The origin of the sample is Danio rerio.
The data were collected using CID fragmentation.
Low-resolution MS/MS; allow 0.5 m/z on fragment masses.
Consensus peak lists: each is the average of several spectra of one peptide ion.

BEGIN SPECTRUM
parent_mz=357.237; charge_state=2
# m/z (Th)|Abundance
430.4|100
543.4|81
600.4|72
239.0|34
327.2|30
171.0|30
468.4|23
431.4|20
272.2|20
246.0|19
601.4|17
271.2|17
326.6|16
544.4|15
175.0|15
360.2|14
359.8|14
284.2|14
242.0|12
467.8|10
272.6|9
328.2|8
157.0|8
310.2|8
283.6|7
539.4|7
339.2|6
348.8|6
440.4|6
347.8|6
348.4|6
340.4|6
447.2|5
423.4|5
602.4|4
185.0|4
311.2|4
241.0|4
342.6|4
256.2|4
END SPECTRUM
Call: IGLAIAR (0.98)
Modifications: none; Elemental formula: C32H60N10O8; Matched intensity: 64%; Cleavages seen: 5 of 6
Fragment matches:
y4	430.4
y5	543.4
y6	600.4
b2	171.0
b5	468.4
y4 iso1	431.4
y5^2+	272.2
y2	246.0
y6 iso1	601.4
y5 iso1	544.4
y1	175.0
b3	284.2
b6	539.4
parent-H2O^2+	348.4
a3	256.2